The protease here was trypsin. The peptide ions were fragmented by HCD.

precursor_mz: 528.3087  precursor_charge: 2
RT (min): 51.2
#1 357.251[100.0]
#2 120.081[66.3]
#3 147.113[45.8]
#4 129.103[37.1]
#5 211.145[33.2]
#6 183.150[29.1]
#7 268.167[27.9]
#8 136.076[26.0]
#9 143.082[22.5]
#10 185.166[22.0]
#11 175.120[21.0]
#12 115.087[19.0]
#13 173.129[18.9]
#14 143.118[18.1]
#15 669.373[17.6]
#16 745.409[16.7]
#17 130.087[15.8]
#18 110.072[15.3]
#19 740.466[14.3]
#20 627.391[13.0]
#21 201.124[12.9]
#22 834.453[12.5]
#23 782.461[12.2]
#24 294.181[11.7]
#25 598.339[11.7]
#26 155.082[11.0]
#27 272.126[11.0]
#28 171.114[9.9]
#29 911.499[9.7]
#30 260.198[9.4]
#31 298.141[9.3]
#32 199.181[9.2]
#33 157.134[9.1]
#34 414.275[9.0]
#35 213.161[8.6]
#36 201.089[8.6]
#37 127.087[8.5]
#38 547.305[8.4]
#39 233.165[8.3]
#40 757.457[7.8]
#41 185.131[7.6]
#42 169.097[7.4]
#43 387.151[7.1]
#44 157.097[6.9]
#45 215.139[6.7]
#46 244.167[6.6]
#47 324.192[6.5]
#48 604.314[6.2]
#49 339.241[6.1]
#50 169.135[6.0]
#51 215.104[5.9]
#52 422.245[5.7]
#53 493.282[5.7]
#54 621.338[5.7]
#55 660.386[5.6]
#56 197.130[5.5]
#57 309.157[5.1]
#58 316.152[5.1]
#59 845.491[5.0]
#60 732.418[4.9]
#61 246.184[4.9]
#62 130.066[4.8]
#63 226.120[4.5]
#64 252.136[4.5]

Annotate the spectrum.
| m/z | ion |
|---|---|
| 129.103 | y(1)-H2O |
| 130.087 | y(1)-NH3 |
| 147.113 | y(1) |
| 260.198 | y(2) |
| 268.167 | int(GPL) |
| 298.141 | b(3)-H2O |
| 316.152 | b(3) |
| 339.241 | y(3)-H2O |
| 357.251 | y(3) |
| 414.275 | y(4) |
| 627.391 | y(6) |
| 740.466 | y(7) |

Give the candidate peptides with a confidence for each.
1. DSLINVGPLK, 99%
Likely interfering peptide: AAELAYFLR (2+, m/z 527.29): b(2) 143.082, y(1) 175.120, b(3) 272.126, y(4) 598.339, y(5) 669.373, y(6) 782.461, y(7) 911.499